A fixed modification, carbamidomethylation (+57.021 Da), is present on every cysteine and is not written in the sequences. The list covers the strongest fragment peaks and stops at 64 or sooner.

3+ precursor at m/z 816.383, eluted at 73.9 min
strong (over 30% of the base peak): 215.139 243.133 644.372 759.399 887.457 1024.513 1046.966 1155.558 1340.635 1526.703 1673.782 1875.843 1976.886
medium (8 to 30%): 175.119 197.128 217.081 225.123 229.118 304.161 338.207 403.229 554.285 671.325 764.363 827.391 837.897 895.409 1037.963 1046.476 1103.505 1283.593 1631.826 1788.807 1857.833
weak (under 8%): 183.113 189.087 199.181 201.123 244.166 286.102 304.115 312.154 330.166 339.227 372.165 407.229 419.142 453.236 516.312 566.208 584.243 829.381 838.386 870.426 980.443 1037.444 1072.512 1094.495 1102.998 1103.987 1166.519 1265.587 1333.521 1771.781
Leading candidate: ELLDTSDFWGQMHQN[+0.9840]GAIVER [99%]
Share of listed intensity explained: 79% | Protein's organism: Sordaria macrospora | Neutral mass: 2446.127 Da | Residues the ladder does not order: E1-L2, L3-D4, G10-Q11, G16-A17
Annotation: y1 175.119; y2 304.161; y3 403.229; y4 516.312; y6 644.372; y7 759.399; y8 887.457; y9 1024.513; y10 1155.558; y12 1340.635; y13 1526.703; y14 1673.782; y15 1788.807; y16 1875.843; y17 1976.886; y19 2+ 1102.998; b2 243.133; y8-NH3 870.426; y15-NH3 1771.781; y16-H2O 1857.833; y17-NH3 2+ 980.443; y19-NH3 2+ 1094.495; b2-H2O 225.123; b3-H2O 338.207; b4-H2O 453.236; b5-H2O 554.285; a2 215.139; int TS 189.087; int LD-CO 201.123; int DT 217.081; int LD 229.118; int DTS-H2O 286.102; int DTS 304.115; int LDT-H2O 312.154; int LDT 330.166; int WGQ 372.165; int DTSD 419.142

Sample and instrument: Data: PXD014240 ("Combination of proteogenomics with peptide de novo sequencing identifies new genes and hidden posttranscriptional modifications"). The biological source of the sample is Sordaria macrospora. Conditions of this sample: strain: R19027 (wild type); genotype: wild type; genome: PRJNA391581; material: mycelium; time: 7 days; medium: BMM liquid medium; method: trypsin digestion, pH 8. Proteins were subjected to digestion with trypsin.